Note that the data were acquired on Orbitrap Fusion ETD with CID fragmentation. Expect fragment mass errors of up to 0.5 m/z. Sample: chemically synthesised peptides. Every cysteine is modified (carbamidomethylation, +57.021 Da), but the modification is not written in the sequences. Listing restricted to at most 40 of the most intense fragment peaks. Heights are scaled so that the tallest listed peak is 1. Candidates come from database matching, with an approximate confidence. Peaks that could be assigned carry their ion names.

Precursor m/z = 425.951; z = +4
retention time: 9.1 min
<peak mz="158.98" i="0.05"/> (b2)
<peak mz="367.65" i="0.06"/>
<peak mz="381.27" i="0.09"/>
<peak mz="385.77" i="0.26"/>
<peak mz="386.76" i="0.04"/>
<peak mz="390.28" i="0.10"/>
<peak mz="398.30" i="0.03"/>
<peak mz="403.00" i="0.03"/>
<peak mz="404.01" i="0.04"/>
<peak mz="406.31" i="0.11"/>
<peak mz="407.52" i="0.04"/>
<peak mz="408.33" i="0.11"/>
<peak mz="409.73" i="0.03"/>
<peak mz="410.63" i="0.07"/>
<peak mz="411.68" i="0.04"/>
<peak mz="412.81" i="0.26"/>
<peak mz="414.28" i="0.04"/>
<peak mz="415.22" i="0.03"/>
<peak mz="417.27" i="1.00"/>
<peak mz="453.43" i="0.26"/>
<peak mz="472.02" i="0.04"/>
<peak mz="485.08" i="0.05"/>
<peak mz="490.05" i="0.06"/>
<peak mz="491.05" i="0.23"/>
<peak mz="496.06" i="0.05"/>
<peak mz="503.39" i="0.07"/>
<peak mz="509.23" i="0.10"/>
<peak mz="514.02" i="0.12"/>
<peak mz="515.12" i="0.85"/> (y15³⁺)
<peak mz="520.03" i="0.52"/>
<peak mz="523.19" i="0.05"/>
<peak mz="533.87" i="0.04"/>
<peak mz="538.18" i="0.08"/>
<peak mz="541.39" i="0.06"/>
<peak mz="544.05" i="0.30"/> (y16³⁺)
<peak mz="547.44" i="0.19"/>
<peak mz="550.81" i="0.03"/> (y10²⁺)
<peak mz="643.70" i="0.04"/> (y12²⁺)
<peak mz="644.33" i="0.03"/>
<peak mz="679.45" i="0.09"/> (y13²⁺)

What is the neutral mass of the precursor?
Take the m/z, subtract 1.00728, multiply what remains by 4, and you get 1699.775 Da.

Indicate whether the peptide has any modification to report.
Nope.

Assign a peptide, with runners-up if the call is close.
ASGQAGEGHHTGDLAHR (prob. 99%)